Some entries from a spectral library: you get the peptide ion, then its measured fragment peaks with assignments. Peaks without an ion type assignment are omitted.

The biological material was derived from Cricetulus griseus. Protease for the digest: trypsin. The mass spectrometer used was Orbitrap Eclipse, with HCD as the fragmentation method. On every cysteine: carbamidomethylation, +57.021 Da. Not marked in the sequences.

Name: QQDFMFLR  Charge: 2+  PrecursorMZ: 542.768
120.0810	192	imm. F
175.1192	169	y1+
235.1081	51	int(DF-CO)
239.1144	54	b2-H2O+
240.0983	178	b2-NH3+
257.1250	27	b2+
263.1031	18	int(DF)
271.1769	24	y2-NH3+
288.2036	127	y2+
354.1418	38	b3-H2O+
355.1256	233	b3-NH3+
435.2722	345	y3+
502.1939	104	b4-NH3+
533.7617	999	p-H2O++
566.3129	378	y4+
632.2497	22	b5-H2O+
633.2359	21	b5-NH3+
713.3809	220	y5+
779.3184	32	b6-H2O+
828.4075	436	y6+
939.4403	20	y7-NH3+
956.4659	41	y7+
How sure: 99%

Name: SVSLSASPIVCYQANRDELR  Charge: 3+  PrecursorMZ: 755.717
159.1130	455	a2+
173.1287	139	int(SL-CO)
175.1192	65	y1+
187.1080	224	b2+
201.1237	92	int(SL)
211.1445	21	int(PI)
246.1089	19	int(SAS)
256.1297	173	b3-H2O+
270.1454	43	int(SLS-H2O)
274.1404	148	b3+
288.1559	47	int(SLS)
288.2036	93	y2+
369.2142	76	b4-H2O+
417.2466	56	y3+
456.2465	23	b5-H2O+
474.2568	21	b5+
712.3420	42	y11++
808.8973	29	y13-NH3++
809.3993	37	y13-NH3++ isotope
817.4106	536	y13++
852.4167	19	y14-NH3++
860.9264	476	y14++
887.4401	17	y15-H2O++
896.4450	474	y15++
930.9568	45	y16-H2O++
931.4560	71	y16-NH3++
939.9607	999	y16++
996.5021	223	y17++
1031.0134	63	y18-H2O++
1040.0186	854	y18++
1147.5525	21	y9-NH3+
1307.5812	30	y10-NH3+
1406.6490	19	y11-NH3+
How sure: 99%

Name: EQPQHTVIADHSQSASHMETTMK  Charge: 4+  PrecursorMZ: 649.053
226.1189	210	int(QP)
240.0983	388	b2-H2O+
241.0823	161	b2-NH3+
258.1089	260	b2+
480.2491	75	y4+
492.2197	87	y13+++
492.5542	87	y13+++ isotope
584.7760	528	y21++++
585.0267	565	y21++++ isotope
591.9365	75	y16+++
609.2938	102	y5+
644.5486	793	p-H2O++++
644.7993	999	p-NH3++++
645.0497	858	p-NH3++++ isotope
669.2971	201	y12++
704.3275	323	y19+++
737.8254	127	y13++
740.3331	242	y6+
779.3651	933	y21+++
795.3387	79	y14++
802.3909	273	b7-H2O+
830.8588	192	y15++
887.3994	209	y16++
936.9340	123	y17++
964.4243	87	y8+
987.4586	175	y18++
1055.9880	241	y19++
1122.4930	81	y10+
How sure: 99%

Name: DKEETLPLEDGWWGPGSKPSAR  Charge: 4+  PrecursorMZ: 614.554
159.0919	343	imm. W
175.1192	86	y1+
183.1495	274	int(LP-CO)
211.1445	202	int(LP)
226.1192	49	b2-H2O+
244.1085	68	int(GW)
244.1298	52	b2+
340.1874	182	int(PLE)
359.1358	93	int(DGW)
373.1722	60	b3+
400.2258	312	y8++
407.2041	159	b7++
428.7363	652	y9++
430.2417	394	y4+
455.2144	250	int(PLED)
502.2153	102	b4+
513.2643	63	y10-NH3++
521.7763	820	y10++
558.3372	87	y5+
580.6229	764	y16+++
585.2527	229	b5-H2O+
603.2633	258	b5+
643.3270	495	y12++
645.3683	59	y6+
688.3525	99	a6+
698.3348	455	b6-H2O+
700.8398	797	y13++
702.3910	77	y7+
716.3470	999	b6+
756.3558	250	y14-H2O++
765.3611	945	y14++
799.4400	397	y8+
812.8978	50	y15-H2O++
813.4002	101	b7+
821.9033	396	y15++
856.4645	779	y9+
861.4240	90	y16-H2O++
870.4296	484	y16++
908.4721	50	b8-H2O+
926.4833	153	b8+
1042.5432	290	y10+
1227.5715	50	b11+
How sure: 99%